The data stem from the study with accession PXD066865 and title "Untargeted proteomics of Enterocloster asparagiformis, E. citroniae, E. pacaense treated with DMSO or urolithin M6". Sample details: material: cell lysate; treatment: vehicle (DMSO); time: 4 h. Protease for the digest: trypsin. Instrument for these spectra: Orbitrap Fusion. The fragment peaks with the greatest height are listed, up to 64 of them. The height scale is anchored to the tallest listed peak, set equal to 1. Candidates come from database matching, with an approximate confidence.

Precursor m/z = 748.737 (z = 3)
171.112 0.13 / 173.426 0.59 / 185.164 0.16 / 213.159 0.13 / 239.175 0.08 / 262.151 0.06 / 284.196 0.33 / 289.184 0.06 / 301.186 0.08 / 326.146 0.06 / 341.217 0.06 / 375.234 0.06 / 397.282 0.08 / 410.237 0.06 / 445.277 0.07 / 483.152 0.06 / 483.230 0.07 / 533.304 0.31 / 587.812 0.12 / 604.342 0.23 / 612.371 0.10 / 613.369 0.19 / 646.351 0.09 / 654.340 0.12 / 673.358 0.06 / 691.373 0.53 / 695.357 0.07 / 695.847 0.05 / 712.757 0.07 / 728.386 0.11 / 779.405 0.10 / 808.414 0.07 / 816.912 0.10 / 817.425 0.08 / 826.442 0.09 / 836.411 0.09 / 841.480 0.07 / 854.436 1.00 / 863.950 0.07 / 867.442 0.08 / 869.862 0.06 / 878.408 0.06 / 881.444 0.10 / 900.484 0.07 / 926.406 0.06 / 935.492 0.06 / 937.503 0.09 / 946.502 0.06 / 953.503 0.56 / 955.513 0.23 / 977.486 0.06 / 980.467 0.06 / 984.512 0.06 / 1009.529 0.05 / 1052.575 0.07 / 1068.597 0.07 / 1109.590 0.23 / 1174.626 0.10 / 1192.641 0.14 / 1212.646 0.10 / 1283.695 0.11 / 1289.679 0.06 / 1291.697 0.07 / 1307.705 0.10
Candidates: {"AVIINTPNNPTGVVYSAGTLSR": "very strong"}
Modified residues: none; Calculated mass: 2243.1910 Da; Matched intensity: 61%; Bond coverage: 15 of 21; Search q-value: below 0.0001; Species: Enterocloster hominis; Stretches of unproven order: A1-V2, P7-N9, P10-T11, G18-T19, S21-R22
Fragment matches: 854.436 y8+; 953.503 y9+; 691.373 y7+; 284.196 b3+; 533.304 y5+; 604.342 y6+; 1109.590 y11+; 185.164 internal VI-CO; 1192.641 b12+; 171.112 b2+; 213.159 internal VI; 654.340 y13++; 612.371 b6+; 816.912 y16++; 1174.626 b12-H2O+; 1307.705 y13+; 836.411 y8-H2O+; 937.503 b9+; 397.282 b4+; 867.442 y17++; 1291.697 b13+; 808.414 y16-NH3++; 1052.575 y10+; 935.492 y9-H2O+; 326.146 internal PNN; 262.151 y2+; 341.217 internal IIN; 375.234 y3+; 1289.679 y13-H2O+; 673.358 y7-H2O+